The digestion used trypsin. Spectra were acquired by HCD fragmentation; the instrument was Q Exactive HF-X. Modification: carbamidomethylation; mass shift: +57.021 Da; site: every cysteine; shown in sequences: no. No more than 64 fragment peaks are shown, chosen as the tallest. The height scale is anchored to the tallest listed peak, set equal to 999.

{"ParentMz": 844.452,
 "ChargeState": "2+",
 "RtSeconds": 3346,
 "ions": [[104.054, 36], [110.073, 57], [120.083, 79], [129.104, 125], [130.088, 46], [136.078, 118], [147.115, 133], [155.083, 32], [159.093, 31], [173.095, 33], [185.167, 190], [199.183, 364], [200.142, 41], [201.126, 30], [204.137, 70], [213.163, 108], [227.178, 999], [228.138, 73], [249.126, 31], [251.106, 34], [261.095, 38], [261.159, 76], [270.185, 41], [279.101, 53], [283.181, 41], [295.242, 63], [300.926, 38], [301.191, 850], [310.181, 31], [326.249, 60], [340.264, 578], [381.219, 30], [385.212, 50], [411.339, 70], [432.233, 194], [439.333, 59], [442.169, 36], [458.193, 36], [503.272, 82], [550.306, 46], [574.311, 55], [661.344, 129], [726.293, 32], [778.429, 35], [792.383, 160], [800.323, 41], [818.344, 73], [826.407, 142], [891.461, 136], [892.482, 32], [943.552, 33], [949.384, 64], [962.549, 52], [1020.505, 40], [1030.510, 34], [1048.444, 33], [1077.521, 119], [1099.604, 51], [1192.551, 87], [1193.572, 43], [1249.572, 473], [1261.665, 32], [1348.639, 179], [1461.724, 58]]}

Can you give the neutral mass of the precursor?
1686.889 Da, found by subtracting 1.00728 from the m/z and multiplying the difference by 2.

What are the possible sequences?
LLLVGDGEVMSAAMPGK
How sure: 0.85
Lower-ranked matches: LLLVGDGEVM[+15.9949]AAAMPGK (0.15)

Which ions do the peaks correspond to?
y1 (147.115); y2 (204.137); y3 (301.191); y4 (432.233); y5 (503.272); y6 (574.311); y7 (661.344); y8 (792.383); y9 (891.461); y10 (1020.505); y11 (1077.521); y12 (1192.551); y13 (1249.572); y14 (1348.639); y15 (1461.724); b2 (227.178); b3 (340.264); b4 (439.333); y1-H2O (129.104); y1-NH3 (130.088); y3-H2O (283.181); a2 (199.183); a4 (411.339); internal-PG (155.083); internal-LV-CO (185.167); internal-LV (213.163); internal-LVG (270.185); internal-LLV (326.249); internal-LVGD (385.212); imm. M (104.054)

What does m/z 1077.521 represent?
The peak at m/z 1077.521 comes from y11, that is, the last 11 residues (GEVMSAAMPGK), charge 1+.

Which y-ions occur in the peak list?
y1, y2, y3, y4, y5, y6, y7, y8, y9, y10, y11, y12, y13, y14 and y15.